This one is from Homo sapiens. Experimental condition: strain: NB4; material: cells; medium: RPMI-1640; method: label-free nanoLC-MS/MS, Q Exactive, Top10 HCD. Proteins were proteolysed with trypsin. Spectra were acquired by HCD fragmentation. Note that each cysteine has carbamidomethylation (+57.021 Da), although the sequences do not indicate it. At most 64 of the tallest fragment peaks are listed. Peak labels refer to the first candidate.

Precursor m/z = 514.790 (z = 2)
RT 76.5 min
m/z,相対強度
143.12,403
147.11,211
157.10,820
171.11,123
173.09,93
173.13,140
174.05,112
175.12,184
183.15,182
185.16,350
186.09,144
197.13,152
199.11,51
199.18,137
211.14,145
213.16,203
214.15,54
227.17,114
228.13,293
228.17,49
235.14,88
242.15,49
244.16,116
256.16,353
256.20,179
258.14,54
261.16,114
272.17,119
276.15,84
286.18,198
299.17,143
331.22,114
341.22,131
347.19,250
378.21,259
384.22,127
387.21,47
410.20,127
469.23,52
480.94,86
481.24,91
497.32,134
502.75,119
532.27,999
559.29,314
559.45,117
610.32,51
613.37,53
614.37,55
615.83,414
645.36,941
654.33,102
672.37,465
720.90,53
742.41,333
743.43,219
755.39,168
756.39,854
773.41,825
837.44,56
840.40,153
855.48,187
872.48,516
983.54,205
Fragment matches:
| m/z | ion |
|---|---|
| 143.12 | internal LG-CO |
| 147.11 | y_1+ |
| 157.10 | b_1+ |
| 171.11 | internal LG |
| 186.09 | internal GQ |
| 214.15 | internal QL-CO |
| 228.13 | internal VQ |
| 228.17 | a_2+ |
| 242.15 | internal QL |
| 256.16 | b_2+ |
| 258.14 | y_2-H2O+ |
| 276.15 | y_2+ |
| 299.17 | internal QLG |
| 341.22 | internal VQL |
| 347.19 | y_3+ |
| 378.21 | y_7-H2O++ |
| 384.22 | b_3+ |
| 387.21 | y_7++ |
| 532.27 | y_5+ |
| 645.36 | y_6+ |
| 756.39 | y_7-NH3+ |
| 773.41 | y_7+ |
| 872.48 | y_8+ |
Candidate sequences:
* (carb)-LVQLGQAEK | 99%
Modifications: carbamylation on the N-terminus
Elemental formula: C44H77N13O15
Bonds covered: 7 of 8
Source protein: Ubiquinone biosynthesis protein COQ9, mitochondrial (COQ9, O75208)
Measured neutral mass: 1027.565 Da
Residues whose order the peaks leave open: G5-Q6